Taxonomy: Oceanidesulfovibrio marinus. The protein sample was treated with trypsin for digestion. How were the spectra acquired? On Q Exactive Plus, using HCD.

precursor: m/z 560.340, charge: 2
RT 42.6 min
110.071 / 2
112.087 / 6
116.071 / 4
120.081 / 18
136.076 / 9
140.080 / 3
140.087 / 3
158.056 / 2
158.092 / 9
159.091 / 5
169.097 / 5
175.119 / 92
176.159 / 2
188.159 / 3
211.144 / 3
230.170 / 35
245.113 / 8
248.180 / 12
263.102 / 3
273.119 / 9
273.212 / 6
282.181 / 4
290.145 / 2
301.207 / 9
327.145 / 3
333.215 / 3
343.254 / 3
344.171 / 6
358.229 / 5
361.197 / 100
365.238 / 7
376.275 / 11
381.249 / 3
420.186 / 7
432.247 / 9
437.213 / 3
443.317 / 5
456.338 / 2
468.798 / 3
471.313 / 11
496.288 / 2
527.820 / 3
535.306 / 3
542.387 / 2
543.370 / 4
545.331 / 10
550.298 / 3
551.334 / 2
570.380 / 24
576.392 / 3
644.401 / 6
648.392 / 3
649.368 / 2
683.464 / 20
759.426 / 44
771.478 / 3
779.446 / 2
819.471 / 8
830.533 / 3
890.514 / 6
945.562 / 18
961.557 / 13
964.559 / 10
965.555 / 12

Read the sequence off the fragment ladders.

From precursor m/z 560.340 and charge 2+, the neutral mass comes to 1118.665 Da.

y ladder, starting at 19.018 for water plus a proton, read from the C-terminus:
y1 175.119: +156.101 = R
y2 290.145: +115.026 = D
y3 437.213: +147.068 = F
y4 550.298: +113.085 = L/I
y5 649.368: +99.070 = V
y7 819.471: +170.103 = perhaps A + V, or G + L/I (order unknown)
How far from the last y ion to MH+? 300.20 = A with the terminal +229.16

For the b series, read from the N-terminus and start from a proton (1.007):
b1 301.207: +300.200 = A with the terminal +229.16
b2 358.229: +57.022 = G
b3 471.313: +113.084 = L/I
b4 570.380: +99.067 = V
b5 683.464: +113.084 = L/I
b6 830.533: +147.069 = F
b7 945.562: +115.029 = D
Taking water and the last b ion from MH+ leaves 156.10 = R

Peptide match [+229.1629]-AGLVLFDR; calc. mass 1118.665 Da. The ladders do not distinguish L from I.

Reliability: 99%
Ion assignments: 112.087 imm(R-NH3), 120.081 imm(F), 158.092 y1-NH3, 175.119 y1, 230.170 tag ion, 273.119 y2-NH3, 273.212 a1, 290.145 y2, 301.207 b1, 358.229 b2, 420.186 y3-NH3, 437.213 y3, 443.317 a3, 471.313 b3, 542.387 a4, 550.298 y4, 551.334 prec-H2O(2+), 570.380 b4, 649.368 y5, 683.464 b5, 819.471 y7, 830.533 b6, 945.562 b7